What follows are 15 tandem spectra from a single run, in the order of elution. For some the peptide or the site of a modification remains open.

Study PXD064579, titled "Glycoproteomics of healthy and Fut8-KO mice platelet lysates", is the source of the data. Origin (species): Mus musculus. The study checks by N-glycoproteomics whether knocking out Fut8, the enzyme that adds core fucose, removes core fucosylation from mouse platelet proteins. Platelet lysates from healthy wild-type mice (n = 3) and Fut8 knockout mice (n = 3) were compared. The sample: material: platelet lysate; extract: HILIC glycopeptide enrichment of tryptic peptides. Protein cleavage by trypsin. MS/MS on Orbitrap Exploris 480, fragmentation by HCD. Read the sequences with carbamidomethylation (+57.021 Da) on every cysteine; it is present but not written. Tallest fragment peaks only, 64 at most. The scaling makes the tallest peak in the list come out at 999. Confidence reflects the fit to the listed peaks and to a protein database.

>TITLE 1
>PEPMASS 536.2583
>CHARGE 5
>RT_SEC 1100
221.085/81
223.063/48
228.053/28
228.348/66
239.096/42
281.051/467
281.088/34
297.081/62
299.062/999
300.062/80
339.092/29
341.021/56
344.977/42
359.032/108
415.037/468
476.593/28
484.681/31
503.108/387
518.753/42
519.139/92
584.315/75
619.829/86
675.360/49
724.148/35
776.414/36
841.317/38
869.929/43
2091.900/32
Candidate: HEEGSETAVEGGQQASGEHQTRPKK
Posterior probability: 60%
Annotated peaks: 619.829 is y11^2, 584.315 is y10^2, 675.360 is y12-NH3^2, 841.317 is b8, 776.414 is y14^2

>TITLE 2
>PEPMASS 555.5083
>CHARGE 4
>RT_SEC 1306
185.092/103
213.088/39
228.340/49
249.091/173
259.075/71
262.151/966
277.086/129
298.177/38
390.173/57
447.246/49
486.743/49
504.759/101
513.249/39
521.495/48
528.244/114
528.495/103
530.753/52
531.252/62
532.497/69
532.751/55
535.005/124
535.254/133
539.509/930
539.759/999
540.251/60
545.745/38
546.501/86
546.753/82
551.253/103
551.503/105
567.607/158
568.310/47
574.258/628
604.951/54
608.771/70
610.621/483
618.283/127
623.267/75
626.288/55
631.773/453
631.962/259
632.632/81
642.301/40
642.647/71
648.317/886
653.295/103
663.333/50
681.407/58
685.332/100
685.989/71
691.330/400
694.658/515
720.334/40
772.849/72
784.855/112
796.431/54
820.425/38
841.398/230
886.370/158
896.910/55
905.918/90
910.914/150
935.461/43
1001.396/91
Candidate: M[+15.9949]ELERPGKDGGSRGDSPGDSR
Posterior probability: 99%
Order not fixed by the main ion series: P6-K8, G11-D15, P17-D19, S20-R21
Annotated peaks: 539.759 is p-CH4SO^4 iso1, 262.151 is y2, 539.509 is p-CH4SO^4, 648.317 is y19^3, 574.258 is y12^2, 610.621 is y18^3, 631.773 is y13^2, 691.330 is y20^3, 249.091 is a2, 567.607 is y17^3, 277.086 is b2, 618.283 is y6, 528.244 is b9-NH3^2, 551.503 is p-NH3^4 iso1, 653.295 is b19^3, 185.092 is internal-SP, 551.253 is p-NH3^4, 772.849 is y16^2, 259.075 is b2-H2O, 531.252 is y5, 390.173 is b3, 213.088 is b2-CH4SO, 545.745 is y11^2

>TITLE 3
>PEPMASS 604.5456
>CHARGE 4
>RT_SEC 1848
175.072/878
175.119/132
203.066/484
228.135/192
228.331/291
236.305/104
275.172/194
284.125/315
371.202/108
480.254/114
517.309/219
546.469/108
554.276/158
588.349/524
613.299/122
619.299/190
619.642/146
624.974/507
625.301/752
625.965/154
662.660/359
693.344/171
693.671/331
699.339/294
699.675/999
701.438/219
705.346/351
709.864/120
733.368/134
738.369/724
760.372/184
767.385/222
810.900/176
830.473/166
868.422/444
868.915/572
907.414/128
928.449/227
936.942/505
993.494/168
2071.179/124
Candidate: DSVQIHDTTGKDCQEIANKGAK
Posterior probability: 99%
Order not fixed by the main ion series: G10-Q14, N18-K19, G20-K22
Annotated peaks: 175.072 is a2, 738.369 is y20^3, 588.349 is y6, 624.974 is y17^3, 936.942 is y17^2, 203.066 is b2, 868.422 is y16^2, 662.660 is y18^3, 705.346 is y19^3, 284.125 is b3-H2O, 928.449 is y17-NH3^2, 767.385 is y21^3, 517.309 is y5, 701.438 is y7, 275.172 is y3, 228.135 is internal-VQ, 760.372 is y14^2, 810.900 is y15^2, 993.494 is y18^2, 830.473 is y8, 709.864 is y13^2, 371.202 is internal-ANKG

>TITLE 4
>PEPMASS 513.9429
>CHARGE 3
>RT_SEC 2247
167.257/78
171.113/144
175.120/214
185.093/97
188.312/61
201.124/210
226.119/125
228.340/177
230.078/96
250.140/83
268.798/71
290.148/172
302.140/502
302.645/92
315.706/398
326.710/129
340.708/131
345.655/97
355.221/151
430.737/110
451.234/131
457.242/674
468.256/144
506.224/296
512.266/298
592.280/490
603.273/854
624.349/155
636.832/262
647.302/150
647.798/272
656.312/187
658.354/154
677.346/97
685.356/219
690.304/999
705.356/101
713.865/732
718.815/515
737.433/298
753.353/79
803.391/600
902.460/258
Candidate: LGPAGNKVISPSEDR
Posterior probability: 99%
Order not fixed by the main ion series: A4-K7, S12-E13
Annotated peaks: 690.304 is y6, 603.273 is y5, 713.865 is y14^2, 457.242 is y13^3, 803.391 is y7, 302.140 is y5^2, 737.433 is b8, 506.224 is y4, 636.832 is y12^2, 902.460 is y8, 685.356 is y13^2, 175.120 is y1, 201.124 is internal-IS, 290.148 is y2, 171.113 is b2, 468.256 is internal-PAGNK, 226.119 is internal-GPA, 705.356 is y14-NH3^2, 345.655 is y6^2, 185.093 is internal-SP

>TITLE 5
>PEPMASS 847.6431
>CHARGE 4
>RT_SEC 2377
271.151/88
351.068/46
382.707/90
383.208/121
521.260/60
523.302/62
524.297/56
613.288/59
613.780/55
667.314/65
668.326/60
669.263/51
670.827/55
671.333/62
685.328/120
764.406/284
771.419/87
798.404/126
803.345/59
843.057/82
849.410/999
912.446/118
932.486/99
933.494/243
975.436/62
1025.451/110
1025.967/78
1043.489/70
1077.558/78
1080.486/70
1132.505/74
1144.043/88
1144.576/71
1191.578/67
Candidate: NRPETSLNQSNVTTEDM[+15.9949]YTNGSPAPGSPAHAK
Posterior probability: 90%
Order not fixed by the main ion series: N1-R2, P3-S6, Q9-V12, T13-S22, P23-A24, P25-S27, P28-K32
Annotated peaks: 764.406 is y8, 798.404 is b7, 685.328 is b6, 912.446 is b8, 932.486 is y10, 382.707 is y8^2, 271.151 is b2, 667.314 is b6-H2O, 523.302 is y5, 671.333 is b12^2 iso1, 670.827 is b12^2

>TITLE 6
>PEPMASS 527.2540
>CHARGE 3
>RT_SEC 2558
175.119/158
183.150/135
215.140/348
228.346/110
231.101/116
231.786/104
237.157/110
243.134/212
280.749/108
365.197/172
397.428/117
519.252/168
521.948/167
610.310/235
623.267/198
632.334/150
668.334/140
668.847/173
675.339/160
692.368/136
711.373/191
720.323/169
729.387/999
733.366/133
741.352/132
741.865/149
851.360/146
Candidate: SEKYDPMPLESQR
Posterior probability: 99%
Order not fixed by the main ion series: S1-D5, E10-Q12
Annotated peaks: 729.387 is y6, 215.140 is internal-LE-CO, 243.134 is internal-LE, 623.267 is b5, 711.373 is y6-H2O, 365.197 is y6^2, 720.323 is b6, 519.252 is y4, 175.119 is y1, 632.334 is y5, 851.360 is b7

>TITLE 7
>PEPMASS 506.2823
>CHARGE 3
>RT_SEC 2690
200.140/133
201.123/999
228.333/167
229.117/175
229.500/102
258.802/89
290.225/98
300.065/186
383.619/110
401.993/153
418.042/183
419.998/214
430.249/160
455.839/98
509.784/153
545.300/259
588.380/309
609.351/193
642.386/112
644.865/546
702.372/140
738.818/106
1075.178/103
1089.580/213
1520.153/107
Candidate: DIAKASDEVTRLAK
Posterior probability: 90%
Order not fixed by the main ion series: D1-I2, S6-V9, T10-K14
Annotated peaks: 201.123 is a2, 644.865 is y12^2, 588.380 is y5, 545.300 is y10^2, 1089.580 is y10, 609.351 is y11^2, 229.117 is b2, 430.249 is y12^3, 509.784 is y9^2, 200.140 is y2-H2O

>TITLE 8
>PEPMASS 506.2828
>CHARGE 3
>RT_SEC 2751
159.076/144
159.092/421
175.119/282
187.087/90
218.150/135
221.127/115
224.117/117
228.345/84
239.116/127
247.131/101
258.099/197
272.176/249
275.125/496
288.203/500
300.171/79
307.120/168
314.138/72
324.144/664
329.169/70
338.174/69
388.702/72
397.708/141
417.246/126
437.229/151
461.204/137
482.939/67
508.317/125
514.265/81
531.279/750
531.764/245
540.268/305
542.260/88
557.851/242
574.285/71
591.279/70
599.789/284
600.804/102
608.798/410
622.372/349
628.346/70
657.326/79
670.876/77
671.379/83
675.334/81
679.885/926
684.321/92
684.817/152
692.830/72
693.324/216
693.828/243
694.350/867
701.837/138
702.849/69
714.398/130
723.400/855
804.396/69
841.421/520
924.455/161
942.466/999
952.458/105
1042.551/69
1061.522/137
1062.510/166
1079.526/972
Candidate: ASDEVTRLAKEVAK
Posterior probability: 99%
Order not fixed by the main ion series: T6-V12, A13-K14
Annotated peaks: 679.885 is y12^2, 723.400 is y13^2, 622.372 is y11^2, 557.851 is y10^2, 159.076 is b2, 218.150 is y2, 714.398 is y13-H2O^2, 508.317 is y9^2, 671.379 is y12-NH3^2, 670.876 is y12-H2O^2

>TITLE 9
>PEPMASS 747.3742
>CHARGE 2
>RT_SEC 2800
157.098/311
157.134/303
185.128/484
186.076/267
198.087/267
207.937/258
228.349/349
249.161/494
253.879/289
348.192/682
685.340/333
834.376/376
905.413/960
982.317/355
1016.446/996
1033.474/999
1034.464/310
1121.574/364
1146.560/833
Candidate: ALYIQANNCVEAK
Posterior probability: 90%
Order not fixed by the main ion series: A1-L2, N7-K13
Annotated peaks: 1033.474 is y9, 1016.446 is y9-NH3, 905.413 is y8, 1146.560 is y10, 348.192 is b3, 185.128 is b2, 834.376 is y7, 157.134 is a2

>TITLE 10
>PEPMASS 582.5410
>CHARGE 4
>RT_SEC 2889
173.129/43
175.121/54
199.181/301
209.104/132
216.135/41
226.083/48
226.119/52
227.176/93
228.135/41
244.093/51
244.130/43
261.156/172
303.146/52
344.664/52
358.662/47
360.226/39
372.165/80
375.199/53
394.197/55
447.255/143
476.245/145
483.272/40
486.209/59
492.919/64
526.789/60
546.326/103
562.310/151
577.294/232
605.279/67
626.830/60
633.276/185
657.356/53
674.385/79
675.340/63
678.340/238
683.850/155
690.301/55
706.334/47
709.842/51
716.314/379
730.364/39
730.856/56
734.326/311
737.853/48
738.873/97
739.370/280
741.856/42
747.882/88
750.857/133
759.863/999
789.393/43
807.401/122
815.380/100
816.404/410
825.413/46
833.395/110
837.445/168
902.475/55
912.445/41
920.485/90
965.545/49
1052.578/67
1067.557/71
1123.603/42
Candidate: AHYGGFTVQNEASKYQVSVNK
Posterior probability: 99%
Order not fixed by the main ion series: A1-H2, N20-K21
Annotated peaks: 716.314 is b7-H2O, 734.326 is b7, 739.370 is y13-NH3^2, 633.276 is b6, 261.156 is y2, 837.445 is y7, 683.850 is y12^2, 562.310 is y10^2, 447.255 is y4, 209.104 is b2, 833.395 is b8, 546.326 is y5, 815.380 is b8-H2O, 738.873 is y13-H2O^2, 747.882 is y13^2, 372.165 is b3, 674.385 is y6, 605.279 is a6, 1052.578 is y9, 675.340 is y12-NH3^2, 626.830 is y11^2, 526.789 is y9^2, 486.209 is b5, 657.356 is y6-NH3, 244.093 is internal-NE, 965.545 is y8, 226.083 is internal-NE-H2O, 706.334 is a7, 358.662 is b7-H2O^2, 244.130 is y2-NH3, 1123.603 is y10, 216.135 is internal-SK, 228.135 is internal-VQ, 483.272 is y8^2, 360.226 is y3
Probable second peptide in the scan: ILTERGYSFTTTAER (3+), giving 175.121 is y1, 227.176 is b2, 375.199 is y3, 476.245 is y4, 577.294 is y5, 678.340 is y6, 825.413 is y7, 912.445 is y8, 920.485 is b8, 1067.557 is b9

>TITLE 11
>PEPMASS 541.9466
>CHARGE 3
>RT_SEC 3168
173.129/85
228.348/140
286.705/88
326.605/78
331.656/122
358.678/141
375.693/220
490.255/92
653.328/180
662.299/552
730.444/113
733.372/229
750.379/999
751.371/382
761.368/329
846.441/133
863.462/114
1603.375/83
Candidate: NRYNNVLPYDISR
Posterior probability: 90%
Order not fixed by the main ion series: N1-N5, Y9-R13
Annotated peaks: 750.379 is y6, 662.299 is b5, 761.368 is b6, 733.372 is a6, 375.693 is y6^2, 653.328 is y5, 846.441 is y7-NH3, 331.656 is b5^2, 863.462 is y7

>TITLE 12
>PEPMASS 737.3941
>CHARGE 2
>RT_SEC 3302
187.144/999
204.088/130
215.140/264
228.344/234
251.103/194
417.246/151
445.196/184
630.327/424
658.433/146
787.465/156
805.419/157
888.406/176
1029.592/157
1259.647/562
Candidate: TIDDLEEKLAQAK
Posterior probability: 90%
Order not fixed by the main ion series: T1-I2, L5-E6, K8-L9, A10-K13
Annotated peaks: 187.144 is a2, 1259.647 is y11, 630.327 is y11^2, 215.140 is b2, 445.196 is b4, 1029.592 is y9, 787.465 is y7, 417.246 is y4, 658.433 is y6

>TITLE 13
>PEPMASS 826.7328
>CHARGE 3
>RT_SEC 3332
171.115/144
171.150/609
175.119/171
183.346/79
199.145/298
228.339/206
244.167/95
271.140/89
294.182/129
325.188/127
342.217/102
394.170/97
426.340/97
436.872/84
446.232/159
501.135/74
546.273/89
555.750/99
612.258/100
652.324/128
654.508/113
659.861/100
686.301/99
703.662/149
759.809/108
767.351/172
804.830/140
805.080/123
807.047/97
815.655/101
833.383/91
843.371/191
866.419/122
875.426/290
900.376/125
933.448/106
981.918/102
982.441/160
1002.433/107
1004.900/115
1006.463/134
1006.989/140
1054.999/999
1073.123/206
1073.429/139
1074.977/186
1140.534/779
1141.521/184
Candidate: VVGNPFDSRTEQGPQVDETQFK
Posterior probability: 90%
Order not fixed by the main ion series: G3-N4, F6-D7, S8-G13, P14-Q15, E18-Q20, F21-K22
Annotated peaks: 1054.999 is y18^2, 1140.534 is y20^2, 171.150 is a2, 199.145 is b2, 875.426 is y15^2, 767.351 is y6, 1006.463 is y17^2, 294.182 is y2, 652.324 is y5, 325.188 is internal-PQV, 866.419 is y7, 271.140 is internal-VGN, 546.273 is y9^2

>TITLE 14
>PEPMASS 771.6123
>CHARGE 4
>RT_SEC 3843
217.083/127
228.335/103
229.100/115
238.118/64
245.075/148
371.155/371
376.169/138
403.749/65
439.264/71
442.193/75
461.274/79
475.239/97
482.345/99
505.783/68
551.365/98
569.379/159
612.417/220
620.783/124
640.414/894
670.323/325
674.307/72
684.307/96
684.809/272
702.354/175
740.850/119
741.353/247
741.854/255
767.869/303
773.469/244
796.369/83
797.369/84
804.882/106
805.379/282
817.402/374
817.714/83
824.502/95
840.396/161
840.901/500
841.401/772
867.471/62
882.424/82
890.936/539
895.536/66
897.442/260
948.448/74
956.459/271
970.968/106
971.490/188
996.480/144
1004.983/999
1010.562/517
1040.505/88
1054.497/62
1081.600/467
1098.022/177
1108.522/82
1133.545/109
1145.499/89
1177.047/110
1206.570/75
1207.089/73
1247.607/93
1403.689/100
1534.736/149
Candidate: DEAEKTPVGGCFLAQLQSGGRAEYSPCR
Posterior probability: 60%
Annotated peaks: 840.396 is y15^2, 245.075 is b2, 217.083 is a2, 740.850 is y13^2, 804.882 is y14^2, 684.307 is y12^2, 796.369 is y14-NH3^2, 674.307 is b6

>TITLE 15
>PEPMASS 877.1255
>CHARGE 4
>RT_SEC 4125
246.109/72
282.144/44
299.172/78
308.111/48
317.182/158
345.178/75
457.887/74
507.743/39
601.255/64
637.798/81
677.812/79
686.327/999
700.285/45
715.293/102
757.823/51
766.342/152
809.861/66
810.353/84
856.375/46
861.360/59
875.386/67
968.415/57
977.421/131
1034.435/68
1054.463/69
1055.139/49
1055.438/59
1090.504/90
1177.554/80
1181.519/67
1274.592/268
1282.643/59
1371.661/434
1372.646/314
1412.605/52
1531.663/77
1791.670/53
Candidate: TSGVCVDWRTTDFCAMSCPPSLVYNHCER
Posterior probability: 90%
Order not fixed by the main ion series: T1-G3, C5-A15, V23-Y24, H26-R29
Annotated peaks: 686.327 is y11^2, 1371.661 is y11, 1274.592 is y10, 317.182 is a4, 766.342 is y12^2, 977.421 is y7, 715.293 is y5, 1090.504 is y8, 637.798 is y10^2, 1177.554 is y9, 677.812 is y11-NH3^2, 1531.663 is y12, 345.178 is b4, 457.887 is y11^3, 246.109 is b3, 1054.463 is y25^3, 875.386 is y14^2, 809.861 is y13^2, 601.255 is y4, 1055.438 is y17-H2O^2, 757.823 is y12-NH3^2, 282.144 is internal-PPS